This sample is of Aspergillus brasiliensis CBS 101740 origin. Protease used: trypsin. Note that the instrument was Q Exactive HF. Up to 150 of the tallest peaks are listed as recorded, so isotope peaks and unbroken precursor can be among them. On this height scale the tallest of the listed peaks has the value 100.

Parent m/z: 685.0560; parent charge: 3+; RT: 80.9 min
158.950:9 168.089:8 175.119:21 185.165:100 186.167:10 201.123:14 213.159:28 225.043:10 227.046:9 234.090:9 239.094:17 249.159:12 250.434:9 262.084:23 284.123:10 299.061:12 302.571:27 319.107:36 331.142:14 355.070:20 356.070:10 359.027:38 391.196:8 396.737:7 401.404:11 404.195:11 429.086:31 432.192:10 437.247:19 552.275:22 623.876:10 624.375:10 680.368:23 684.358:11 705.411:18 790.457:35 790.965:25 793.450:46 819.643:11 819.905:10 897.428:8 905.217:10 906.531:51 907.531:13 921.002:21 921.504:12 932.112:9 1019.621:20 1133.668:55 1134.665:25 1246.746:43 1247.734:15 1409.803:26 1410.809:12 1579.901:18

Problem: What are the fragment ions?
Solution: 175.119 = y1 | 185.165 = a2 | 186.167 = a2 iso1 | 201.123 = internal VT | 213.159 = b2 | 234.090 = internal TC(+57.02)-CO | 262.084 = internal TC(+57.02) | 319.107 = internal TC(+57.02)G | 331.142 = internal C(+57.02)GL | 391.196 = internal YIN | 432.192 = internal TC(+57.02)GL | 437.247 = y3 | 552.275 = y4 | 623.876 = y10++ | 624.375 = y10++ iso1 | 680.368 = y5 | 705.411 = y11++ | 790.457 = y13++ | 790.965 = y13++ iso1 | 793.450 = y6 | 906.531 = y7 | 907.531 = y7 iso1 | 921.002 = y15++ | 921.504 = y15++ iso1 | 1019.621 = y8 | 1133.668 = y9 | 1134.665 = y9 iso1 | 1246.746 = y10 | 1409.803 = y11 | 1410.809 = y11 iso1 | 1579.901 = y13

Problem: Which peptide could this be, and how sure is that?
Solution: LVTC(+57.02)GLYINIILKDYVR, confident

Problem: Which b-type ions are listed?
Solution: b2.

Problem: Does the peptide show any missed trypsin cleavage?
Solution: 1 in total, after K13.

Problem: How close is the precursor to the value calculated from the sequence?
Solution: Computed m/z 685.0553, giving +1.0 ppm error.

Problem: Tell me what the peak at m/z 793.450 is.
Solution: The signal at m/z 793.450 corresponds to y6, namely the last 6 residues (LKDYVR), charge 1+.